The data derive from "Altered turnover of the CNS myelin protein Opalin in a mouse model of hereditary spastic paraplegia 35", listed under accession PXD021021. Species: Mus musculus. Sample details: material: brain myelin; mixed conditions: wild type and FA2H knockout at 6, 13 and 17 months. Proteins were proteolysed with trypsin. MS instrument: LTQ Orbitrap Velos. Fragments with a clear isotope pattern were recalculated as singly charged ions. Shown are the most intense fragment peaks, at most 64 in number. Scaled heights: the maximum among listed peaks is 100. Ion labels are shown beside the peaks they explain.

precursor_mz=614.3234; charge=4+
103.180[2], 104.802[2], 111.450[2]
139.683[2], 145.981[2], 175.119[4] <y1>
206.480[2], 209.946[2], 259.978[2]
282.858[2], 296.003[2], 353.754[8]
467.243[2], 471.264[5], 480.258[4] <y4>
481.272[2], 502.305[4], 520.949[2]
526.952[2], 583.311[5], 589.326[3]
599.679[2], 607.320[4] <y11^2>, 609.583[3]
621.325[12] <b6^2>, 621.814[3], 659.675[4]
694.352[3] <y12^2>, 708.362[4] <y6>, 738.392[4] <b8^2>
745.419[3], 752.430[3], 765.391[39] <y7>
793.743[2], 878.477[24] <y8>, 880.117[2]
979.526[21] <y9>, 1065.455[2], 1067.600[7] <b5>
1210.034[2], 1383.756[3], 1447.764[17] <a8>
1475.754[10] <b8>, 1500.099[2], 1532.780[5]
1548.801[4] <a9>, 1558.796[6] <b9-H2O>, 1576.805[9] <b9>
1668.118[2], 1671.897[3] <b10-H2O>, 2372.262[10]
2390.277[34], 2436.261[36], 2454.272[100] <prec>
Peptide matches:
  (tmt)-K(tmt)FM(ox)ADC(pam)PHTIGVEFGTR	99%
Chemical formula: C103[13C]8H174N26[15N]2O30S2
Monoisotopic mass: 2453.2601 Da
Matched intensity: 61%
Bond coverage: 8 of 16
From protein: Ras-related protein Rab-14 (Rab14, Q91V41)
Taxon: Mus musculus
Order not fixed by the main ion series: K1-D5, P7-H8, V12-E13, F14-T16